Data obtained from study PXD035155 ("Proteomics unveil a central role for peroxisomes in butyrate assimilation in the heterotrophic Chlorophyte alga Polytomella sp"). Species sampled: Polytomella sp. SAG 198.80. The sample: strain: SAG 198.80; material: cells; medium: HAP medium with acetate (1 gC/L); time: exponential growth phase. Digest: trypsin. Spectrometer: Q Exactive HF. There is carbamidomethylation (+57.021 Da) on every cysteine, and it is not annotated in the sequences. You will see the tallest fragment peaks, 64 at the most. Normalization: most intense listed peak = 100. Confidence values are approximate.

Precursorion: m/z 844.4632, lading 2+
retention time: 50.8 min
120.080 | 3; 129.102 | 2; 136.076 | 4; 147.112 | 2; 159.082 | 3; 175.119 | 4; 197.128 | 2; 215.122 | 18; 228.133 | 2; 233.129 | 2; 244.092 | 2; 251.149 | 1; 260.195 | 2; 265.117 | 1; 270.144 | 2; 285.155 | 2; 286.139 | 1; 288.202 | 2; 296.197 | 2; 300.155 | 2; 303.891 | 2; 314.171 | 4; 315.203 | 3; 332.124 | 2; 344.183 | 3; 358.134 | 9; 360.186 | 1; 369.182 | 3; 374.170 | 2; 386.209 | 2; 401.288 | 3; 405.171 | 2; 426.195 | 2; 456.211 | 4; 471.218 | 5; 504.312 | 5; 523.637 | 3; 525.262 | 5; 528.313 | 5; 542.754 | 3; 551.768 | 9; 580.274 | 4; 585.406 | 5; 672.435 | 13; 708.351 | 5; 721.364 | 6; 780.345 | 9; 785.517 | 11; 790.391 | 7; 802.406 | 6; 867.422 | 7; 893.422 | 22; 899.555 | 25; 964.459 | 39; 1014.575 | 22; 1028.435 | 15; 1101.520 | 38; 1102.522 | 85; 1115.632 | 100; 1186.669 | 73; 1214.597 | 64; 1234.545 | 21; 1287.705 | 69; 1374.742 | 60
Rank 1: VDVSTATDNLSALLIR
Posterior probability: 0.99
Mods: none; Molecular formula: C72H126N20O26; Theoretical neutral mass: 1686.9152 Da; Precursor mass error: -2.0 ppm; Explained intensity: 47%; Bonds covered: 12 of 15; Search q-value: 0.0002; From protein: Uncharacterized protein (PPAR00522_LOCUS17158, A0A7S0YRN9); Protein positions: 698-713; Precursor neutral mass: 1686.912 Da
Peak labels:
ion	m/z
y1	175.12
internal NL	228.13
y2	288.20
b3	314.17
y3	401.29
y5	585.41
y6	672.44
y7	785.52
y8	899.56
y9	1014.58
y10	1115.63
y11	1186.67
y12	1287.71
y13	1374.74